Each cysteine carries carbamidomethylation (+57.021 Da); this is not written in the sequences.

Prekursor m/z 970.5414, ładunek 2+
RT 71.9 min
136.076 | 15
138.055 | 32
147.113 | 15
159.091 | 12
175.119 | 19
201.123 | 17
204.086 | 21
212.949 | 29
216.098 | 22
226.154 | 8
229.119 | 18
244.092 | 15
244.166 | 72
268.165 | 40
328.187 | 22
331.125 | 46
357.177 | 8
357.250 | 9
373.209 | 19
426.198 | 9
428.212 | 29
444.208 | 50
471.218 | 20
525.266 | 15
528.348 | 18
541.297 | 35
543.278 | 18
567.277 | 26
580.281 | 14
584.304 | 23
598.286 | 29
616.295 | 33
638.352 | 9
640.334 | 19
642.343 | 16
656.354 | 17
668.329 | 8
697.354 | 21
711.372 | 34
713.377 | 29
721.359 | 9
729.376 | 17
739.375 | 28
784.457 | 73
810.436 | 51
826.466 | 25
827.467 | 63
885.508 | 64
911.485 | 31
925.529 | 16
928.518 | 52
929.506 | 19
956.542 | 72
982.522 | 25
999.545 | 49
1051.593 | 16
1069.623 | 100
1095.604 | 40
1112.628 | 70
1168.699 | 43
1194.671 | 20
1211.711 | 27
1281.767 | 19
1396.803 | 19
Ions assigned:
y1 +K	147.11
y2 +P	244.17
y3 +L	357.25
y4 +K(carb)	528.35
y7 +PSD	827.47
y8 +T	928.52
y9 +A	999.55
y10 +L	1112.63
y11 +V	1211.71
b4	373.21
b6 +QD	616.30
b7 +L	729.38
y2-H2O	226.15
y6-NH3	713.38
y8-NH3	911.49
y9-NH3	982.52
y11-NH3	1194.67
b3-H2O	268.17
b6-H2O	598.29
b7-H2O	711.37
b8-H2O	810.44
b11-H2O	1095.60
DLV internal	328.19
SQD internal	331.13
QDL internal	357.18
ISQD internal	444.21
PSDK(carb) internal	471.22
PSDK(carb)L internal	584.30
Likeliest peptide: ATISQDLVLATPSDK(carb)LPK, 0.90
Formula: C85H146N22O29 | Calculated mass: 1939.0626 Da | Error: +2.9 ppm | Intensity explained: 49% | Bond coverage: 11 of 17 | Source protein: Vitellogenin domain-containing protein (DPMN_192633, A0A9D4BFA6) | Residues: 291-308 | Order taken from the database: A1-S4, Q5-D6, P12-D14

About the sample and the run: Sample organism: Dreissena polymorpha. Digestion enzyme: trypsin. The mass spectrometer used for acquisition was Q Exactive HF.